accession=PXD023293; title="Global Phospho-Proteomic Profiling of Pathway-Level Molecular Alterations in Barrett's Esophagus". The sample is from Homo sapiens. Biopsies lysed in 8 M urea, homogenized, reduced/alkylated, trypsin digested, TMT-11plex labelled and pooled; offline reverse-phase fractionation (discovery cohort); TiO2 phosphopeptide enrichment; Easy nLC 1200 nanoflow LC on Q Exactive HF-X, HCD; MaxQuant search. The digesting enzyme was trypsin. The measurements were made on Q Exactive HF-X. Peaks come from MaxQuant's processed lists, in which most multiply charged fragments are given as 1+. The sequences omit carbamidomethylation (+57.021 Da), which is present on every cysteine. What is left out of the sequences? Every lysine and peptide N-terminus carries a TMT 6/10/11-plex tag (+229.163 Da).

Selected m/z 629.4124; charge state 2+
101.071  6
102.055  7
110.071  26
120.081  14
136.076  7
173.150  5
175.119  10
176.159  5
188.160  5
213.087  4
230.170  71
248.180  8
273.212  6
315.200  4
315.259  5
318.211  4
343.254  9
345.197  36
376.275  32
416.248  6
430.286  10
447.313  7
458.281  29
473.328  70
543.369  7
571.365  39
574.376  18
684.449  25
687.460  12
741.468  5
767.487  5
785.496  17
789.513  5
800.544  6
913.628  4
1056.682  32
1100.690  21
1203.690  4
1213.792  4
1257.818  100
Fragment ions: {"y1 +K": 376.28, "y2 +P": 473.33, "y3 +T": 574.38, "y4 +L": 687.46, "y5 +I": 800.54, "y6 +L": 913.63, "b1 +D": 345.20, "b2 +L": 458.28, "b3 +I": 571.37, "b4 +L": 684.45, "b5 +T": 785.50, "b5-H2O": 767.49, "a2": 430.29, "a3": 543.37, "prec": 1257.82, "cleaved tag": 230.17}
Possible sequences: {"DLILTPK": "more likely than not, 75%", "DLLLTPK": "less likely, 20%"}
Leucine and isoleucine cannot be told apart here.